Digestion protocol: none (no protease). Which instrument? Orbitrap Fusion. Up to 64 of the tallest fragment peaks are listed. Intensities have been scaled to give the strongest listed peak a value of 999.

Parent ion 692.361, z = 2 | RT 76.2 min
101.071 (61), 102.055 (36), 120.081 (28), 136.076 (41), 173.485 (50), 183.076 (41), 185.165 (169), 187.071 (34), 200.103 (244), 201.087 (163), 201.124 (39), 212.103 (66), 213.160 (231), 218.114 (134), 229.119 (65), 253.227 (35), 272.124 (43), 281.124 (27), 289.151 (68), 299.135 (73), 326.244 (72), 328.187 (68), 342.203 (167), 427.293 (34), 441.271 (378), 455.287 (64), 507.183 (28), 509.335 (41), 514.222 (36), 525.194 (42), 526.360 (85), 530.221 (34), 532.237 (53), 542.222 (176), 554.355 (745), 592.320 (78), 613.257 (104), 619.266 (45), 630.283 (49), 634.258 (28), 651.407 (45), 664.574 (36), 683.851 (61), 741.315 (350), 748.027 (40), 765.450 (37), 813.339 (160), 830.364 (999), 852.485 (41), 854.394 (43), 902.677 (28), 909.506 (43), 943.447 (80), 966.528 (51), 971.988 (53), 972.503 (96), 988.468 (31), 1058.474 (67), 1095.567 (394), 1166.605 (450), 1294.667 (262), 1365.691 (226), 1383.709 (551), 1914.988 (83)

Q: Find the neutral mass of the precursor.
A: Computed: 1382.707 Da. Method: (m/z − 1.00728) × 2.

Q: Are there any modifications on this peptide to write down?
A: No modifications to list.

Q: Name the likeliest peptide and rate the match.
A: VLLDLPNSGGEAQA (99%)

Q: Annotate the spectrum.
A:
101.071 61 imm Q
102.055 36 imm E
120.081 28 ?
136.076 41 ?
173.485 50 ?
183.076 41 ?
185.165 169 a2
187.071 34 GE internal
200.103 244 y2-H2O
201.087 163 y2-NH3
201.124 39 LD-CO internal
212.103 66 PN internal
213.160 231 b2
218.114 134 y2
229.119 65 LD internal
253.227 35 ?
272.124 43 y3-NH3
281.124 27 PNS-H2O internal
289.151 68 y3
299.135 73 PNS internal
326.244 72 b3
328.187 68 ?
342.203 167 LLD internal
427.293 34 ?
441.271 378 b4
455.287 64 LLDL internal
507.183 28 ?
509.335 41 ?
514.222 36 y6-H2O
525.194 42 ?
526.360 85 a5
530.221 34 ?
532.237 53 y6
542.222 176 PNSGGE internal
554.355 745 b5
592.320 78 ?
613.257 104 ?
619.266 45 y7
630.283 49 ?
634.258 28 ?
651.407 45 b6
664.574 36 ?
683.851 61 parent-NH3++
741.315 350 ?
748.027 40 ?
765.450 37 b7
813.339 160 y9-NH3
830.364 999 y9
852.485 41 b8
854.394 43 ?
902.677 28 ?
909.506 43 b9
943.447 80 y10
966.528 51 b10
971.988 53 ?
972.503 96 ?
988.468 31 ?
1058.474 67 y11
1095.567 394 b11
1166.605 450 b12
1294.667 262 b13
1365.691 226 ?
1383.709 551 parent
1914.988 83 ?

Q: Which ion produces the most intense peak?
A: m/z 830.364 = y9; the last 9 residues (PNSGGEAQA), charge 1+.

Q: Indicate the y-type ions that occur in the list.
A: y2, y3, y6, y7, y9, y10 and y11.